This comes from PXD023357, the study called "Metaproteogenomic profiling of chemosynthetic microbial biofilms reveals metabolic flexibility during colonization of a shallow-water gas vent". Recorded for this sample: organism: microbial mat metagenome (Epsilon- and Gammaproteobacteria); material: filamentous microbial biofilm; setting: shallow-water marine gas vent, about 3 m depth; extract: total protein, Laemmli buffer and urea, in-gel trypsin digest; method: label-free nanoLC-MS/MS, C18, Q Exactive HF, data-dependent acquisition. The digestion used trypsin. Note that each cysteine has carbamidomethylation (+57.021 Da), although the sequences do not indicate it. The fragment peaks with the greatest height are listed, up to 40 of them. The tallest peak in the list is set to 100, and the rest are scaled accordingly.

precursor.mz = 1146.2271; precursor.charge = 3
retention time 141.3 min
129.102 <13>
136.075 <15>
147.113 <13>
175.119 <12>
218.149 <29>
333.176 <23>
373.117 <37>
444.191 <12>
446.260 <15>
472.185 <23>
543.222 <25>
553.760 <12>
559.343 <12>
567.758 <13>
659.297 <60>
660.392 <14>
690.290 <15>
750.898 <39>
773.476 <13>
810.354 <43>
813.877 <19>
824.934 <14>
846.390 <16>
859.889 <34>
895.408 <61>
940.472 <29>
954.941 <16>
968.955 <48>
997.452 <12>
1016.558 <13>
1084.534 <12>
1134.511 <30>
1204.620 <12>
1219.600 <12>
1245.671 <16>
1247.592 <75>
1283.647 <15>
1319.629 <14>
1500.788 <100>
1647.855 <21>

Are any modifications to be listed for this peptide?
None.

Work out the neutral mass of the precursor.
From (m/z − 1.00728) × 3 we get 3435.659 Da.

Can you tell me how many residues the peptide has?
31 residues in total.

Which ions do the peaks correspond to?
1500.788 is y14, 1247.592 is b11, 895.408 is b16(2+), 810.354 is b14(2+), 750.898 is y14(2+), 373.117 is int. PCD, 859.889 is b15(2+), 1134.511 is b10, 218.149 is y2, 543.222 is int. PCDVA, 333.176 is y3, 472.185 is int. PCDV, 1647.855 is y15, 1245.671 is y11, 136.075 is imm(Y), 446.260 is y4, 690.290 is int. PCDVAF, 660.392 is y6, 1016.558 is y9, 129.102 is y1-18, 147.113 is y1, 567.758 is b10(2+), 773.476 is y7, 997.452 is b9, 1219.600 is a11, 559.343 is y5

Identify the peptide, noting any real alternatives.
YPEGGHAVWHLPCDVAFPSATQNELTLIDAK
How sure: almost certain, 99%

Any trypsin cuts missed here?
None present.

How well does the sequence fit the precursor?
The calculated m/z comes out at 1146.2259, for an error of +1.1 ppm.

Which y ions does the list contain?
y1, y2, y3, y4, y5, y6, y7, y9, y11, y14 and y15.

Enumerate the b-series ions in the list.
b9, b10, b11, b14, b15 and b16.